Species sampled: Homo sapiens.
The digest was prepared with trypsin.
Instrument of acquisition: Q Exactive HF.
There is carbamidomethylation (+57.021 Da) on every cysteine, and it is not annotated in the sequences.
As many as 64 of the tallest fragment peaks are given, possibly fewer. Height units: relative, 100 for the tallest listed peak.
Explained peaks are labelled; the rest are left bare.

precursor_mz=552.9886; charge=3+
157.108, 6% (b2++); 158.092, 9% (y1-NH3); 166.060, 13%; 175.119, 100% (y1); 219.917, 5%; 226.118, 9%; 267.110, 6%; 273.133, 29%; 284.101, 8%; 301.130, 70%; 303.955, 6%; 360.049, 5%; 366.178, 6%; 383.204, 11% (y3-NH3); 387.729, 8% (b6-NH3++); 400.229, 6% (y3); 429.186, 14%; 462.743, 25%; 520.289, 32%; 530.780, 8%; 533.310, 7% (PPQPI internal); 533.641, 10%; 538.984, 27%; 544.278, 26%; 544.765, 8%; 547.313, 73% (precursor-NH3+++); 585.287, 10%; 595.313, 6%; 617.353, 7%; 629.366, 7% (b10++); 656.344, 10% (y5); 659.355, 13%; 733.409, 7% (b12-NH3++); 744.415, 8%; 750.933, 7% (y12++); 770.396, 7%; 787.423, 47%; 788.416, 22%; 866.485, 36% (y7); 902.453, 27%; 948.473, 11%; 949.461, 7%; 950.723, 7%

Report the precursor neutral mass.
It is 1655.944 Da, since (m/z − 1.00728) × 3 gives that value.

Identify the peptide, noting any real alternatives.
1) RRRPPQPIQQPQR [99%]

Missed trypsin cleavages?
Number missed: 2, directly after R1 and R2.

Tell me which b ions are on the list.
b2 and b10.

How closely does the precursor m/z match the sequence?
The theoretical m/z is 552.9888, which gives an error of -0.3 ppm.

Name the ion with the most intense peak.
m/z 175.119 is due to y1, that is, the last residue (R), charge 1+.